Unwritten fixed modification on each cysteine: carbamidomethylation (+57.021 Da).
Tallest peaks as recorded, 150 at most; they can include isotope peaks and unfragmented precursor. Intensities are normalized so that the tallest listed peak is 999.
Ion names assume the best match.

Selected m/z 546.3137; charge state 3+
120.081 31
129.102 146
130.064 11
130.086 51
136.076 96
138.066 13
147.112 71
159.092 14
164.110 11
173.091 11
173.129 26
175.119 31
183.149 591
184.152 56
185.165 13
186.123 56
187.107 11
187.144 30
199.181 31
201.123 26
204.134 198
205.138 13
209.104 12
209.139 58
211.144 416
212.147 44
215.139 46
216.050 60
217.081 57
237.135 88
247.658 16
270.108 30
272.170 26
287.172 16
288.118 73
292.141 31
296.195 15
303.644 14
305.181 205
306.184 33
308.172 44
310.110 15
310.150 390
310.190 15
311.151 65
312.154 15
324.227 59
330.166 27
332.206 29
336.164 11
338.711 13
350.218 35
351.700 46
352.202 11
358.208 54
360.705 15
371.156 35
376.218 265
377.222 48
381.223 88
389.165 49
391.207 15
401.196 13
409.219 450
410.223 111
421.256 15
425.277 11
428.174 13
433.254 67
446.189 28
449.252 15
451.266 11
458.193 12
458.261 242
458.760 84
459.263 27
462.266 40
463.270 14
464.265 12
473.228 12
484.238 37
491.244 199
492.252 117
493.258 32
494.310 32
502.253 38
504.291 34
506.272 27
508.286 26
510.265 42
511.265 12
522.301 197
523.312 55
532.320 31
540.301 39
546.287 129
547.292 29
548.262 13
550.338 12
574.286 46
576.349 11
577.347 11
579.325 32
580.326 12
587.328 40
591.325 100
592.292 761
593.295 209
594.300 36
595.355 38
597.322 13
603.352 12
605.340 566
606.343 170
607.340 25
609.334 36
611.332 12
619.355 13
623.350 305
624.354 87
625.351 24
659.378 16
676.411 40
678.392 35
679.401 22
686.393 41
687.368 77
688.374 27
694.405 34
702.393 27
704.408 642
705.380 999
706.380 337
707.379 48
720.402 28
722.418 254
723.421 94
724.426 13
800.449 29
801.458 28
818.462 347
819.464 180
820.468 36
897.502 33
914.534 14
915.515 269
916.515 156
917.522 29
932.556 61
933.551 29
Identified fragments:
m/z 129.102: y1-H2O
m/z 130.086: y1-NH3
m/z 147.112: y1
m/z 173.091: b2
m/z 173.129: int(TV-CO)
m/z 183.149: int(PL-CO)
m/z 184.152: int(PL-CO) iso1
m/z 186.123: y2-H2O
m/z 187.107: y2-NH3
m/z 187.144: int(IT-CO)
m/z 201.123: int(TV)
m/z 204.134: y2
m/z 205.138: y2 iso1
m/z 209.104: int(AH)
m/z 209.139: int(HV-CO)
m/z 211.144: int(PL)
m/z 212.147: int(PL) iso1
m/z 215.139: int(IT)
m/z 217.081: int(TD)
m/z 237.135: int(HV)
m/z 270.108: int(TDA-H2O)
m/z 287.172: y3-H2O
m/z 288.118: int(TDA)
m/z 292.141: b3-H2O
m/z 305.181: y3
m/z 306.184: y3 iso1
m/z 308.172: int(AHV)
m/z 310.150: b3
m/z 311.151: b3 iso1
m/z 312.154: int(ITD-H2O)
m/z 324.227: int(PLI)
m/z 330.166: int(ITD)
m/z 350.218: int(HVI)
m/z 358.208: y4-H2O
m/z 376.218: y4
m/z 377.222: y4 iso1
m/z 381.223: a4
m/z 389.165: int(TDAT)
m/z 391.207: b4-H2O
m/z 409.219: b4
m/z 410.223: b4 iso1
m/z 421.256: int(AHVI)
m/z 425.277: int(PLIT)
m/z 449.252: y9-H2O²⁺
m/z 451.266: int(HVIT)
m/z 458.261: y9²⁺
m/z 458.760: y9²⁺ iso1
m/z 459.263: y9²⁺ iso2
m/z 491.244: y5
m/z 492.252: y5 iso1
m/z 493.258: y5 iso2
m/z 494.310: a5
m/z 504.291: b5-H2O
m/z 522.301: b5
m/z 540.301: int(PLITD)
m/z 574.286: y6-H2O
m/z 592.292: y6
m/z 593.295: y6 iso1
m/z 594.300: y6 iso2
m/z 595.355: a6
m/z 605.340: b6-H2O
m/z 606.343: b6-H2O iso1
m/z 623.350: b6
m/z 624.354: b6 iso1
m/z 687.368: y7-H2O
m/z 688.374: y7-H2O iso1
m/z 704.408: b7-H2O
m/z 705.380: y7
m/z 706.380: y7 iso1
m/z 707.379: y7 iso2
m/z 722.418: b7
m/z 723.421: b7 iso1
m/z 724.426: b7 iso2
m/z 800.449: y8-H2O
m/z 801.458: y8-H2O iso1
m/z 818.462: y8
m/z 819.464: y8 iso1
m/z 820.468: y8 iso2
m/z 897.502: y9-H2O
m/z 915.515: y9
m/z 916.515: y9 iso1
m/z 917.522: y9 iso2
m/z 932.556: b9
ID: TAHVITVPLITDATGK (0.99)
Theoretical neutral mass: 1635.9196 Da | Intensity explained: 86% | Bonds covered: 14 of 15 | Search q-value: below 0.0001 | Taxon: Streptococcus mutans | Residues the ladder does not order: T1-A2

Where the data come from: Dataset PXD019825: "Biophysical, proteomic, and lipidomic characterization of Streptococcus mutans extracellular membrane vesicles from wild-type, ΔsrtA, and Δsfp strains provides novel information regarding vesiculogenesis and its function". The sample was obtained from Streptococcus mutans serotype C. The sample: material: cytoplasmic membrane; medium: Terleckyj defined medium; genotype: srtA deletion. The sample was digested using trypsin. Mass spectrometer used: Q Exactive HF.